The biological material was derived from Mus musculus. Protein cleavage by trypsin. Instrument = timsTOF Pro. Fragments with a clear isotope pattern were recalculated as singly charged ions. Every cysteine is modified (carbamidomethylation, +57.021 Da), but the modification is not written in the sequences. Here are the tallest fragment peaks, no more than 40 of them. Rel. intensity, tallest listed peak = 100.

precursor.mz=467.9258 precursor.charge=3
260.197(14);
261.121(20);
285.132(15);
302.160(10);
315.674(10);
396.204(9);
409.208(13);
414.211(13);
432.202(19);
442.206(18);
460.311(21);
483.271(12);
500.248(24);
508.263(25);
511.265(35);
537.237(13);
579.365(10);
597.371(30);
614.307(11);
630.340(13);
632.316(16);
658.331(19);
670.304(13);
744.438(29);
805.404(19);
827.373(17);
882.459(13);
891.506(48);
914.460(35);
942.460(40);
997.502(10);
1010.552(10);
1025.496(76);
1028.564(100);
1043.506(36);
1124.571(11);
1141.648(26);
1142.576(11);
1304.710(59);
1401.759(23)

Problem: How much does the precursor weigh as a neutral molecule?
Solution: 1400.756 Da, found by subtracting 1.00728 from the m/z and multiplying the difference by 3.

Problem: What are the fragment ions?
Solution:
| m/z | ion |
|---|---|
| 260.20 | y2 +LK |
| 460.31 | y4 +TV |
| 597.37 | y5 +H |
| 744.44 | y6 +F |
| 891.51 | y7 +F |
| 1028.56 | y8 +H |
| 1141.65 | y9 +I |
| 1304.71 | y10 +Y |
| 261.12 | b2 +PY |
| 511.27 | b4 +IH |
| 658.33 | b5 +F |
| 805.40 | b6 +F |
| 942.46 | b7 +H |
| 1043.51 | b8 +T |
| 1142.58 | b9 +V |
| 579.37 | y5-H2O |
| 1010.55 | y8-H2O |
| 1025.50 | b8-H2O |
| 1124.57 | b9-H2O |
| 483.27 | a4 |
| 630.34 | a5 |
| 914.46 | a7 |
| 1401.76 | prec |
| 285.13 | internal-HF |
| 414.21 | internal-YIH |
| 432.20 | internal-HFF |

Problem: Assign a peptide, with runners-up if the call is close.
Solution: PYIHFFHTVLK
Probability correct: 99%

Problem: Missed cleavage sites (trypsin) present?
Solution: No missed sites.

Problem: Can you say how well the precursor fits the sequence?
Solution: A theoretical m/z of 467.9274 puts the error at -3.5 ppm.

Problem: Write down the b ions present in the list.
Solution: b2, b4, b5, b6, b7, b8 and b9.